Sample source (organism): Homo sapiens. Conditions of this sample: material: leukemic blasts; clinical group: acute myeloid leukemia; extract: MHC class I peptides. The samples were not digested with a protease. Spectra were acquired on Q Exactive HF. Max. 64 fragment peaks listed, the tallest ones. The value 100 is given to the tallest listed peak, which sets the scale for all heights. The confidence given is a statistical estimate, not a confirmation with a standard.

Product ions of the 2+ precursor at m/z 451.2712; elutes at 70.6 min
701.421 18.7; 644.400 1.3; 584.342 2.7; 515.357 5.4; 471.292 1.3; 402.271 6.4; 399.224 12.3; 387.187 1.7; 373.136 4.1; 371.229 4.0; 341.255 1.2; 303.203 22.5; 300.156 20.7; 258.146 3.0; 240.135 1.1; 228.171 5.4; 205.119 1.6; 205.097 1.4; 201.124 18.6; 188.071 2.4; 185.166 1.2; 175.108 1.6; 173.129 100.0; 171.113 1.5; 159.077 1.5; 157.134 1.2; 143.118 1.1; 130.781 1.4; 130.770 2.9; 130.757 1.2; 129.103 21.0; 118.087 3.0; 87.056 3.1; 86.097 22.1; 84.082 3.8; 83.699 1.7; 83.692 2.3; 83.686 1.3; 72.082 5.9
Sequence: SLGELVKGV
P(correct): 0.99
Competing matches: n/a
Modified residues: none
Calculated mass: 900.5280 Da
Share of listed intensity explained: 82%
Bonds covered: 7 of 8
Protein: Piezo-type mechanosensitive ion channel component 1 (PIEZO1, Q92508)
Residues: 567-575
Species: Homo sapiens
Measured neutral mass: 900.528 Da
Stretches of unproven order: S1-L2
Ions assigned:
- 173.129: a2
- 303.203: y3
- 86.097: Imm-L/I
- 300.156: int LGE
- 701.421: y7
- 201.124: b2
- 399.224: int GELV
- 402.271: y4
- 72.082: Imm-V
- 228.171: int VK
- 515.357: y5
- 84.082: Imm-K-NH3
- 118.087: y1
- 258.146: b3
- 387.187: b4
- 175.108: y2
- 171.113: int LG
- 644.400: y6
- 341.255: int LVK
- 143.118: int LG-CO
- 240.135: b3-H2O